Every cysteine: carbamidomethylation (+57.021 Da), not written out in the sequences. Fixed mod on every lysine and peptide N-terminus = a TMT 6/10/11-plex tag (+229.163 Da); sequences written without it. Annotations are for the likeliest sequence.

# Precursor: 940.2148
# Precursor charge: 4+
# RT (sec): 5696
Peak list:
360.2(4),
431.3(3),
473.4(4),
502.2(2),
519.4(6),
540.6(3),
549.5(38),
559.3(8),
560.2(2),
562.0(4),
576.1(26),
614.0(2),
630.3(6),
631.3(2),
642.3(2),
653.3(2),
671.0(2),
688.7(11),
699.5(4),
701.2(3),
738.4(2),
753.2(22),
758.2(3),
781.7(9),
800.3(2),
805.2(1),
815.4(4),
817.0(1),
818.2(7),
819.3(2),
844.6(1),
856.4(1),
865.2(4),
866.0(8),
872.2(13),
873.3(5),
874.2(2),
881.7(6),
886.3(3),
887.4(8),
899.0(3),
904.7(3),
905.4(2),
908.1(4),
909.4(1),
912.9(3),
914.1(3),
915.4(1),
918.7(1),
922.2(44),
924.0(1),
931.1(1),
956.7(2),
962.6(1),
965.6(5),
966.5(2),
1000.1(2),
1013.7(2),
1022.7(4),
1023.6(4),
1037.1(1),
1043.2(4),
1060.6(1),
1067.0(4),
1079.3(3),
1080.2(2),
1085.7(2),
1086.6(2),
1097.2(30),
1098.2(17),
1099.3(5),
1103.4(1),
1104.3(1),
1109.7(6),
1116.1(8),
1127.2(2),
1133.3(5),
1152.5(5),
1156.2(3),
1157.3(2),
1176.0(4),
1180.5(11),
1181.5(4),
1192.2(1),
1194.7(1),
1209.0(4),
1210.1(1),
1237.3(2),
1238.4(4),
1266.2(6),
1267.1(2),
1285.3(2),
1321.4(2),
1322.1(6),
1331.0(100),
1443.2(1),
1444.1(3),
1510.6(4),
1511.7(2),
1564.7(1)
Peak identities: b25++ at 1331.0, b16++ at 922.2, y15++ at 549.5, y15 at 1097.2, b8++ at 576.1, b12++ at 753.2, y15 iso1 at 1098.2, y12 at 872.2, b21++ at 1180.5, b11++ at 688.7, b13++ at 781.7, b20++ at 1116.1, y7 at 559.3, y8 at 630.3, b24++ at 1266.2, y12 iso1 at 873.3, y11 at 815.4, b22++ at 1209.0, y4 at 360.2, y10 at 758.2, y5 at 431.3, y9 at 701.2, y7 iso1 at 560.2, y8 iso1 at 631.3
Proposed peptides:
#1 ESPRPLQLPGAEGPAISDGEEGGGEPGAGGGAAGAAGAGR as its M+1 isotope [high]
Modifications: only the fixed ones
Calculated monoisotopic mass: 3755.8302 Da
Intensity explained: 63%
Bond coverage: 18 of 39
Protein's organism: Homo sapiens
Order not fixed by the main ion series: E1-L8, P9-A11, P14-I16, S17-E20, P26-A28, G34-A35, G37-R40

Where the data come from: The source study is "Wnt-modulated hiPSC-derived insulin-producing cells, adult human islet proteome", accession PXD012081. The origin of the sample is Homo sapiens. The sample: run type: fraction series; material: hiPSC-derived pancreatic endocrine cells and adult pancreatic islets (mixed in TMT pool); extract: basic pH reversed-phase peptide fraction. Enzymatic digestion was performed using trypsin. MS2 spectra: CID, acquired on Orbitrap Fusion. Fragments were measured at unit resolution, so match them within 0.5 m/z.